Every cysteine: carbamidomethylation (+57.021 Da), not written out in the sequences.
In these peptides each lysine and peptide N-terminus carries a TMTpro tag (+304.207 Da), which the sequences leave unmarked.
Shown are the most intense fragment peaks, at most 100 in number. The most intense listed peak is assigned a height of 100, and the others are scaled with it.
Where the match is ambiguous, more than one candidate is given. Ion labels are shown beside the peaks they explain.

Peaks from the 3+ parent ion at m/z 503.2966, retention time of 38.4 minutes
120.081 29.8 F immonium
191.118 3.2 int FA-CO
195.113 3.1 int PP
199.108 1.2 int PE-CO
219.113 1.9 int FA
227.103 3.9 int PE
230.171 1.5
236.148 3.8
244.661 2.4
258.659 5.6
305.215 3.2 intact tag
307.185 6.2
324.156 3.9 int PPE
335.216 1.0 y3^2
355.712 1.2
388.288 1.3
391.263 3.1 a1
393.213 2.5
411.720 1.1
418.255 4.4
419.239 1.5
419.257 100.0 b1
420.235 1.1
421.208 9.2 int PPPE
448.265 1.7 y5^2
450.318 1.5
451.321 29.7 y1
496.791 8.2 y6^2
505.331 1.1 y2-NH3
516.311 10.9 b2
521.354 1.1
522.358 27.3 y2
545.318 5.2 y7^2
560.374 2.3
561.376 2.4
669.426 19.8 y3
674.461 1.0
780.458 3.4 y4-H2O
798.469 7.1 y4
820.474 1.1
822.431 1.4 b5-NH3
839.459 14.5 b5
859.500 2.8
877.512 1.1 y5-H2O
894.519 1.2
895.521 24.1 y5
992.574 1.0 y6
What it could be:
- NPPPEFAK [confident]
Modified residues: only the fixed ones; Monoisotopic mass: 1506.8692 Da; Error: -0.8 ppm; Source protein: Importin subunit alpha-7 (Kpna6, O35345); Position in protein: 242-249; Taxon: Mus musculus; Precursor neutral mass: 1506.868 Da; Residues the ladder does not order: none

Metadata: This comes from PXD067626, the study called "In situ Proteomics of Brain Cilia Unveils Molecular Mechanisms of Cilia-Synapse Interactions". Source organism: Mus musculus. Sample conditions: extract: streptavidin-enriched biotinylated proteins; fraction: fraction 6. Peptides were generated by digestion with trypsin. The data were collected using HCD fragmentation.